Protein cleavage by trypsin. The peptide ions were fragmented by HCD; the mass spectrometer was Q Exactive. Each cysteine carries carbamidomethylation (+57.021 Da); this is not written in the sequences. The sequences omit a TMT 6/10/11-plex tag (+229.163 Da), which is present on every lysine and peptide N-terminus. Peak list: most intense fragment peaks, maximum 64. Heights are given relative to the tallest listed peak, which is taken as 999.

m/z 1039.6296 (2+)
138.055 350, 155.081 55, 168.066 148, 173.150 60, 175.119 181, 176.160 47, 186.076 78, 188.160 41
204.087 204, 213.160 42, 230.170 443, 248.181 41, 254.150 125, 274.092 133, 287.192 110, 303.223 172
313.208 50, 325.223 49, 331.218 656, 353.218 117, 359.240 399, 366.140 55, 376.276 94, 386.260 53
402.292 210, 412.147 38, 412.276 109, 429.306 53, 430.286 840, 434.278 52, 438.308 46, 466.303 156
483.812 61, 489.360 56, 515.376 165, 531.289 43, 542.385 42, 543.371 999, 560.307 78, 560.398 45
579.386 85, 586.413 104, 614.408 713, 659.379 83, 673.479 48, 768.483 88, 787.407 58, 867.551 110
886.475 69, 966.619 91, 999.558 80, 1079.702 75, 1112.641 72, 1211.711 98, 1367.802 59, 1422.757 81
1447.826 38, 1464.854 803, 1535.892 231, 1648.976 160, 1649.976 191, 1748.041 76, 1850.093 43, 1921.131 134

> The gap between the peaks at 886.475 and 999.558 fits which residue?
Delta = 113.083; match: leucine or isoleucine (L/I) (residue mass 113.084).

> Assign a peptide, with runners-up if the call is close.
- TVLAPGVVLIVQQGDLAR (99%)

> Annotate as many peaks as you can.
155.08 is int(PG) | 175.12 is y1 | 213.16 is int(VL) | 230.17 is tag ion | 254.15 is int(PGV) | 303.22 is a1 | 331.22 is b1 | 353.22 is int(PGVV) | 359.24 is y3 | 402.29 is a2 | 412.28 is b2-H2O | 430.29 is b2 | 466.30 is int(PGVVL) | 515.38 is a3 | 531.29 is y5 | 543.37 is b3 | 579.39 is int(PGVVLI) | 586.41 is a4 | 614.41 is b4 | 768.48 is b6 | 787.41 is y7 | 867.55 is b7 | 886.48 is y8 | 966.62 is b8 | 999.56 is y9 | 1079.70 is b9 | 1112.64 is y10 | 1211.71 is y11 | 1367.80 is y13 | 1447.83 is y14-NH3 | 1464.85 is y14 | 1535.89 is y15 | 1648.98 is y16 | 1649.98 is y16 iso1 | 1748.04 is y17